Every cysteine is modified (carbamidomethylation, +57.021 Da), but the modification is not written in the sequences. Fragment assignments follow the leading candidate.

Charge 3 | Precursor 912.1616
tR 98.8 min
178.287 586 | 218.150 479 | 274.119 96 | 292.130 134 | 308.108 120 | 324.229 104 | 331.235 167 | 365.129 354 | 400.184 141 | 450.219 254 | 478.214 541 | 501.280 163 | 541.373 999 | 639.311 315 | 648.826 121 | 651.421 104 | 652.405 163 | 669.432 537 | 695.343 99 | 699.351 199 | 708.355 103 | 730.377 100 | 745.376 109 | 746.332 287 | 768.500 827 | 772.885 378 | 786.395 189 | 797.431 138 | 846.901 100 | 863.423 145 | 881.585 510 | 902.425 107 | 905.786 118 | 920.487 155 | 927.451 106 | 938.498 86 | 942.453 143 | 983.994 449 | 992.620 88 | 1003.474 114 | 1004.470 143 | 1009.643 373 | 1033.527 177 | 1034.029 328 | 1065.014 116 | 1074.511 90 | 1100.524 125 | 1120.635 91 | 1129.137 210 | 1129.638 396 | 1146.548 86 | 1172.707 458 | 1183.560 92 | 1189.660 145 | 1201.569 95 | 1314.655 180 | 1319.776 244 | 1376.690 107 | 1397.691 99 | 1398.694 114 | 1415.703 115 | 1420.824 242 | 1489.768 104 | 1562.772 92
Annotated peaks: [(218.150, "y2"), (331.235, "y3"), (541.373, "y5"), (669.432, "y6"), (768.500, "y7"), (881.585, "y8"), (1009.643, "y9"), (1172.707, "y10"), (1319.776, "y11"), (1420.824, "y12"), (1129.137, "y21²⁺"), (308.108, "b2"), (365.129, "b3"), (478.214, "b4"), (746.332, "b7"), (942.453, "b9"), (1100.524, "b11"), (1201.569, "b12"), (1314.655, "b13"), (1415.703, "b14"), (1562.772, "b15"), (652.405, "y6-NH3"), (992.620, "y9-NH3"), (1183.560, "b12-H2O"), (1397.691, "b14-H2O"), (450.219, "a4"), (292.130, "YQ internal"), (324.229, "PLL internal"), (1129.638, "y21²⁺ 13C"), (1398.694, "b14-H2O 13C")]
Candidate: FCGLPGNPVSATLTFYQLVQPLLAK - secure
Mass error: +2.4 ppm
Share of listed intensity explained: 60%
Bonds covered: 17 of 24
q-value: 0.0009
From protein: Molybdopterin molybdenumtransferase (moeA, P12281)
Residues: 294-318
Protein's organism: Escherichia coli
Specificity: one end was not made by the enzyme

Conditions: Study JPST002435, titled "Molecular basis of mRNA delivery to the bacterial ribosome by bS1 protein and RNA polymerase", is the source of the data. The sample material stems from Escherichia coli. Protease: trypsin. Tandem mass spectra were obtained on Orbitrap Fusion Lumos by means of HCD fragmentation.